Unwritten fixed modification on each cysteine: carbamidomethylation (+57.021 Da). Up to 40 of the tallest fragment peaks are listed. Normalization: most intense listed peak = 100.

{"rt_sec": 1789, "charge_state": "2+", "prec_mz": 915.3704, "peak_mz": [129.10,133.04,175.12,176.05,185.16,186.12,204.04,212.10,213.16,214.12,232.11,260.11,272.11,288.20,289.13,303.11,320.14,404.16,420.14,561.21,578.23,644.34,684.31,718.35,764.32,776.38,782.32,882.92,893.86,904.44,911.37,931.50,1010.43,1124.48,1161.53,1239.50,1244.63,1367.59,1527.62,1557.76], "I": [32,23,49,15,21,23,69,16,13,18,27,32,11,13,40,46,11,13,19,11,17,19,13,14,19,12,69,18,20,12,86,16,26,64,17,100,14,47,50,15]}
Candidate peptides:
1. (+43.01)-CVCKDNVEGFNCER (0.99)
PTMs: carbamylation on the N-terminus
Chemical formula: C71H112N24O27S3
Mass error: -1.6 ppm
Share of listed intensity explained: 75%
From protein: Laminin subunit gamma-1 (LAMC1, P11047)
Position in protein: 463-476
Neutral mass: 1828.726 Da
Order not fixed by the main ion series: G9-F10, N11-E13
Fragment matches:
- 1239.50: y10
- 911.37: y7
- 204.04: b1
- 782.32: y6
- 1124.48: y9
- 1527.62: y12
- 175.12: y1
- 1367.59: y11
- 303.11: b2
- 289.13: int CK
- 260.11: int VC
- 232.11: int VC-CO
- 1010.43: y8
- 133.04: imm C(cam)
- 186.12: int NV-CO
- 764.32: y12^2+
- 214.12: int NV
- 578.23: y4
- 176.05: a1
- 404.16: int CKD
- 684.31: y11^2+
- 561.21: y4-NH3

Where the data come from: The sample material stems from Homo sapiens. Conditions of this sample: clinical group: histologically normal; time: fetal; material: heart; extract: basic reversed-phase peptide fractionation; method: basic reversed-phase fractionation, LTQ Orbitrap Elite; fraction: 02. The digest was prepared with trypsin. MS2 fragmentation method: HCD.